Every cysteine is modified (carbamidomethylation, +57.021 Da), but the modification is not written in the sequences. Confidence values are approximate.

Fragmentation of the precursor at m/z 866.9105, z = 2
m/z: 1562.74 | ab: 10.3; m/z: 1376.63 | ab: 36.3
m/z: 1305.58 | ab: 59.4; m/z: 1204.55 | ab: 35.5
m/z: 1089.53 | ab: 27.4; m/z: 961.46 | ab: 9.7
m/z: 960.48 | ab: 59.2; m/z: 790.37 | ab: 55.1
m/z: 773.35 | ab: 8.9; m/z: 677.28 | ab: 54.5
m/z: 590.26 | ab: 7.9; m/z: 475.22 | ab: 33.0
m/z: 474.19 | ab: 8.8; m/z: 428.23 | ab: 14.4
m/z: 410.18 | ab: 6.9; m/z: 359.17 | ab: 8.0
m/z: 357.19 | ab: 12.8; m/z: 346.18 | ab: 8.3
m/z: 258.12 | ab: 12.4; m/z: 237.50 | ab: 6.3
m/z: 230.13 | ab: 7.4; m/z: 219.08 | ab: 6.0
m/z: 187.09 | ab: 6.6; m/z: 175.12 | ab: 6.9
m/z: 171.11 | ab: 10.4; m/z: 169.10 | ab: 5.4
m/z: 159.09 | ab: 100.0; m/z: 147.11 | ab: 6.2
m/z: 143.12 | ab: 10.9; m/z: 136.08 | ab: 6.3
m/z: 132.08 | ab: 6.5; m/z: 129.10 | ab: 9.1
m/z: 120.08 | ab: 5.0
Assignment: AVWATDEGLISDEGNR
Confidence: 99%
Other candidates: none found
Chemical formula: C73H113N21O28 | Intensity explained: 87% | Bond coverage: 12 of 15 | Protein match: ER membrane protein complex subunit 1 (PANT1444_LOCUS17877, A0A7S0HXN2) | Taxon: Phaeocystis antarctica | Precursor neutral mass: 1731.806 Da | Stretches of unproven order: A1-V2, G8-L9, G14-N15
Annotation:
* 159.09 = W immonium
* 1305.58 = y12
* 960.48 = y9
* 790.37 = y7
* 677.28 = y6
* 1376.63 = y13
* 1204.55 = y11
* 475.22 = y4
* 1089.53 = y10
* 428.23 = b4
* 357.19 = b3
* 258.12 = int. WA
* 143.12 = a2
* 171.11 = b2
* 1562.74 = y14
* 773.35 = b7
* 346.18 = y3
* 359.17 = int. WAT
* 590.26 = y5
* 230.13 = int. WA-CO
* 175.12 = y1

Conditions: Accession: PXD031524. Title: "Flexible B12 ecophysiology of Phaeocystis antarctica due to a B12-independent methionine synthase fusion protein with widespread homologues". The sample comes from Phaeocystis antarctica. Tryptic digests of culture proteins; trap and C18 reverse-phase nano-LC (140 min gradient) on a Q Exactive Orbitrap, data-dependent top-10 MS2, label-free. Peptides were produced with trypsin as the protease. MS instrument: Q Exactive.